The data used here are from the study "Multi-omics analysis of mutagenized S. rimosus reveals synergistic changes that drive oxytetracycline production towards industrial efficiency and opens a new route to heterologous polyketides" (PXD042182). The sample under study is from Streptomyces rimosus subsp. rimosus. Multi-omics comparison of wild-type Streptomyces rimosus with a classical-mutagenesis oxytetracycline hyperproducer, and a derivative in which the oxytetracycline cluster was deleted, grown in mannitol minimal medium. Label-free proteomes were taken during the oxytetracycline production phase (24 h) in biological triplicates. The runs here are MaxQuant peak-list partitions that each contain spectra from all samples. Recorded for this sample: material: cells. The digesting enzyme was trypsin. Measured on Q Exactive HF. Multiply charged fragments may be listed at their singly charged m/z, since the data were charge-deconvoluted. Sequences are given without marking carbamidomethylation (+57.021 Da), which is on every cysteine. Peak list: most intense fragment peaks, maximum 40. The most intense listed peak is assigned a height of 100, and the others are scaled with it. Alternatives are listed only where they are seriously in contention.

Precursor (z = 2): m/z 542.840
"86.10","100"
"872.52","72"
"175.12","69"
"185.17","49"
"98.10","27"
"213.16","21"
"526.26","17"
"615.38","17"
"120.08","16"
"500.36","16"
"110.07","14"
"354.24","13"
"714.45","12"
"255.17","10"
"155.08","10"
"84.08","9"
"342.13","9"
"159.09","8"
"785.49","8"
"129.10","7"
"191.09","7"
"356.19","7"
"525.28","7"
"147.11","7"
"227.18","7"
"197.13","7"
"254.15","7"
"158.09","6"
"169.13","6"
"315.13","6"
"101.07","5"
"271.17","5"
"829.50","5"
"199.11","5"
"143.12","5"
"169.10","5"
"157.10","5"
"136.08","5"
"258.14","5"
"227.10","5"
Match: VLSAVDVLLR
Confidence: almost certain, 99%
PTMs: none; Calculated mass: 1083.6652 Da; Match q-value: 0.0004; From protein: Thiamine-binding protein domain-containing protein (SRIMR7_07865, A0ABY3YXF6); Measured neutral mass: 1083.665 Da; Residues the ladder does not order: V1-L2, V7-L9
Ions assigned: 86.10 -> Imm-L/I | 158.09 -> y1-NH3 | 175.12 -> y1 | 185.17 -> a2 | 213.16 -> b2 | 227.18 -> int. LL | 258.14 -> int. SAV | 271.17 -> y2-NH3 | 500.36 -> y4 | 615.38 -> y5 | 714.45 -> y6 | 785.49 -> y7 | 872.52 -> y8